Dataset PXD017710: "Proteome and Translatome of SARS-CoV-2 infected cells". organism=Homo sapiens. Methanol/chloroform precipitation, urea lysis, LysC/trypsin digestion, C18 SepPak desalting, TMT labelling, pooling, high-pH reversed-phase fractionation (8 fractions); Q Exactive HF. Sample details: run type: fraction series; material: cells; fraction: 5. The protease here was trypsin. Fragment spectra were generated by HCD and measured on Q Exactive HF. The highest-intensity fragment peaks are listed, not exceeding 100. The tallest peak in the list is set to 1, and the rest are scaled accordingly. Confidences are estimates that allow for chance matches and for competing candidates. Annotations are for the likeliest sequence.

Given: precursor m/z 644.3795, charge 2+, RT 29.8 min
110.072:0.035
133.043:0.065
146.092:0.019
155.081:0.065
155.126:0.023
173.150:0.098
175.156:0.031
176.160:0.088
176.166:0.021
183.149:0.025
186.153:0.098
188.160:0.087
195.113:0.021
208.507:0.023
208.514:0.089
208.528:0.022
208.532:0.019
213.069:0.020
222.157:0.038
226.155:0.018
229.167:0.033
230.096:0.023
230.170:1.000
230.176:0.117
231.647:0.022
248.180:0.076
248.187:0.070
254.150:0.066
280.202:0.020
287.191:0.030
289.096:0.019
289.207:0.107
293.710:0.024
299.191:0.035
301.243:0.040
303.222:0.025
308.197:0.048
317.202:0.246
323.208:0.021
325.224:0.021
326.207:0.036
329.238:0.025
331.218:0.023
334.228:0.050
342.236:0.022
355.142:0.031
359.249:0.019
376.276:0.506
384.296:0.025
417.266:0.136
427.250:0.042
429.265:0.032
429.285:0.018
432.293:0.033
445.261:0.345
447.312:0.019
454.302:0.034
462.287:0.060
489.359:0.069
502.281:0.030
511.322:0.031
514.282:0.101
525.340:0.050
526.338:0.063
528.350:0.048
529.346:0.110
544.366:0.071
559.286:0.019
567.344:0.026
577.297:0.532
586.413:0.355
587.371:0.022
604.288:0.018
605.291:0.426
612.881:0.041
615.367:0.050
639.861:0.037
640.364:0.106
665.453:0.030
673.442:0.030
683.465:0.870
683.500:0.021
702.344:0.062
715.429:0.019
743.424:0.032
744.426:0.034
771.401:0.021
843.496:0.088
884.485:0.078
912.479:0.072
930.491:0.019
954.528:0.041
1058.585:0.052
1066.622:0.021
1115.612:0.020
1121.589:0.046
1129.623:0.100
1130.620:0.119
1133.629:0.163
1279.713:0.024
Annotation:
230.170,tag ion
683.465,y4
577.297,a3
376.276,y1
605.291,b3
586.413,y3
445.261,b2
317.202,b1
417.266,a2
289.207,a1
843.496,y5
884.485,a6
912.479,b6
489.359,y2
133.043,imm C(cam)
702.344,b4
308.197,int(PPI)
427.250,b2-H2O
954.528,y6-NH3
355.142,int(C(cam)PP)
665.453,y4-H2O
342.236,y4^2
195.113,int(PP)
289.096,int(QC(cam))
359.249,y1-NH3
Top candidate: (tmt)-SQC(cam)PPIK(tmt), 99%
Modifications: a TMT 6/10/11-plex tag on the N-terminus, carbamidomethylation on C3 and a TMT 6/10/11-plex tag on K7 | Chemical formula: C51[13C]8H100N12[15N]2O15S | Intensity explained: 61% | Bonds covered: 6 of 6 | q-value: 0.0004 | Taxon: Homo sapiens | Order not fixed by the main ion series: none